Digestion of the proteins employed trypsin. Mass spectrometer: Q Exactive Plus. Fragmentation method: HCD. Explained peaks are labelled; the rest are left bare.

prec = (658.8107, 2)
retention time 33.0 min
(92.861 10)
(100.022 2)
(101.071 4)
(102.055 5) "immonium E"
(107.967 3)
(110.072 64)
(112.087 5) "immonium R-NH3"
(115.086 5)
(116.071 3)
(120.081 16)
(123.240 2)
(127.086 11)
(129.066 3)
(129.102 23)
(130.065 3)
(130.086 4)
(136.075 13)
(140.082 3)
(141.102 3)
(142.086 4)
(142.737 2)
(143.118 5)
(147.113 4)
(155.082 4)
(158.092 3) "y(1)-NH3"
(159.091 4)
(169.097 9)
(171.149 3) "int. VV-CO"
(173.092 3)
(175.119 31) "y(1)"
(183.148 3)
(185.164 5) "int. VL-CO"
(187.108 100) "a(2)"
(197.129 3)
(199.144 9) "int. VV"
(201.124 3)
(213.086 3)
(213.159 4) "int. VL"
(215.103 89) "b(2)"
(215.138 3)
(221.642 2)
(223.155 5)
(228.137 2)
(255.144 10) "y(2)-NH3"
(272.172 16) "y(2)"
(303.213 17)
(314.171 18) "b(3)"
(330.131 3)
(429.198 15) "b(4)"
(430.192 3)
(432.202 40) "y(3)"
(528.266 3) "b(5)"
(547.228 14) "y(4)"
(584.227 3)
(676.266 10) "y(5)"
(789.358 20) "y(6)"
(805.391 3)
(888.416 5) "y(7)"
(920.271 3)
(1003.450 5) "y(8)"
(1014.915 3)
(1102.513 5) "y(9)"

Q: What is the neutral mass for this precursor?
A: The m/z less the proton mass (1.00728), all multiplied by 2, is 1315.607 Da.

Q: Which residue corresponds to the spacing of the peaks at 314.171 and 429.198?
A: Difference 115.027, in line with aspartate (D) (residue mass 115.027).

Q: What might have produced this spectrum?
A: DVVDVLEN(+0.98)C(+57.02)PR (99%)